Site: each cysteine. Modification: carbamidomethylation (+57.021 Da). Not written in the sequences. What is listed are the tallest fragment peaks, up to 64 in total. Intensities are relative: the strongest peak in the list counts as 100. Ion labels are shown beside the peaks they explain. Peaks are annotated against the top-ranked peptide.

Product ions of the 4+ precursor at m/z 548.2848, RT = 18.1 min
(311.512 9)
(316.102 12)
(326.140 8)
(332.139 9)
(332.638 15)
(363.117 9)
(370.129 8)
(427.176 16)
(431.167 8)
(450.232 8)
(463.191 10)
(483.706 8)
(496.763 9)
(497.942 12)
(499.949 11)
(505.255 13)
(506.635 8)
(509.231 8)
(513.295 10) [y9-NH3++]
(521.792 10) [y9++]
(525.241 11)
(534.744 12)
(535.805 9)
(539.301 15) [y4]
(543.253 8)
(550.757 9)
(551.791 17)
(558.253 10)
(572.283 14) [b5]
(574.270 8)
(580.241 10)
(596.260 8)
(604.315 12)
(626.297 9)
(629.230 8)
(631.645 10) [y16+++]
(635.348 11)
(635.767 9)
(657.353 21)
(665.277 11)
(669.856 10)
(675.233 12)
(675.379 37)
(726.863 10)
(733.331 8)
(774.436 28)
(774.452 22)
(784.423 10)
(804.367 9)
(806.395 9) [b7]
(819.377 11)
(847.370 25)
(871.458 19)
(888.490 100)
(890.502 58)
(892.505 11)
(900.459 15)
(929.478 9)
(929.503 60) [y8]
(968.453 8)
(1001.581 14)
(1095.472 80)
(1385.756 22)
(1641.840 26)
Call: IAICNSFNEVIPGHVHLNR, moderate
Precursor neutral mass: 2189.110 Da

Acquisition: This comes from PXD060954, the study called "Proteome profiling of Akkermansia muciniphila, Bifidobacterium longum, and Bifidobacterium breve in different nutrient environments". The sample comes from Akkermansia muciniphila ATCC BAA-835. Experimental condition: strain: ATCC BAA-835; treatment: monoculture; medium: BHI base medium; material: cell pellet; time: 24 h. Proteins were cut into peptides with trypsin. The data come from timsTOF Pro.